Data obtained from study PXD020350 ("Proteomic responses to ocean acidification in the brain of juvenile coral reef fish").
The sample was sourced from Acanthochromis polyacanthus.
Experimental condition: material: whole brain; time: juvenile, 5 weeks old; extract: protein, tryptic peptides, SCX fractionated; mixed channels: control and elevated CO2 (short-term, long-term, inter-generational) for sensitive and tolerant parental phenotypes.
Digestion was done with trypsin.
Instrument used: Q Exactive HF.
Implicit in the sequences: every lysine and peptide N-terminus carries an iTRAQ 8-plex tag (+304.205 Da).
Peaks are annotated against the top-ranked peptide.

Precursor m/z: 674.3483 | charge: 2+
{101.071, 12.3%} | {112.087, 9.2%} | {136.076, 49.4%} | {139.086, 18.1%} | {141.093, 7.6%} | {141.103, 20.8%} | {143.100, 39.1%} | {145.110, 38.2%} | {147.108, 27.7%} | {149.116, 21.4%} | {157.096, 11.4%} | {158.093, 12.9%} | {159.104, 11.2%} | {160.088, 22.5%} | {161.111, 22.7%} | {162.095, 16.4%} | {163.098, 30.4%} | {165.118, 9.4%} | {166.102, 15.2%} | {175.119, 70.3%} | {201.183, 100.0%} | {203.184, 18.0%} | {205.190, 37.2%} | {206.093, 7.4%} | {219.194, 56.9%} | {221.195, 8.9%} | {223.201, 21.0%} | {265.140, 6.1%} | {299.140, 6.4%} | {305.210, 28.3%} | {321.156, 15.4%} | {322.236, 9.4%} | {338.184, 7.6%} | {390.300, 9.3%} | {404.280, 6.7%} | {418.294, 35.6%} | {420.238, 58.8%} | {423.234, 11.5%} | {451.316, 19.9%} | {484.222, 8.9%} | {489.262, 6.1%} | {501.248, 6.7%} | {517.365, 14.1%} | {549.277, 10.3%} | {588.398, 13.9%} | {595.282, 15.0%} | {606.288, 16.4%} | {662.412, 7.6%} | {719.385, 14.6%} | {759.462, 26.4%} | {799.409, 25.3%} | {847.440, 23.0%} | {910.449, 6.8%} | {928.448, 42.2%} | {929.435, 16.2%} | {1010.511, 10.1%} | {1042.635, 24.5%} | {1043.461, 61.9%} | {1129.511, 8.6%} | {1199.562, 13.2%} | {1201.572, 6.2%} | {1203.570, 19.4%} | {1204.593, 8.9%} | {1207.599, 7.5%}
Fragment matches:
101.071,imm(Q)
112.087,imm(R-NH3)
136.076,imm(Y)
158.093,y1-NH3+
175.119,y1+
305.210,cleaved tag
321.156,y2-NH3+
338.184,y2+
420.238,b1+
484.222,y3-NH3+
501.248,y3+
549.277,b2+
719.385,b4+
799.409,y6+
847.440,b5+
910.449,y7-H2O+
928.448,y7+
1010.511,b6+
Peptide: DEGLQYYR
Assignment confidence: very strong
Chemical formula: C53[13C]7H90N15[15N]O19
Bonds covered: 6 of 7
Neutral mass: 1346.682 Da
Order not fixed by the main ion series: G3-L4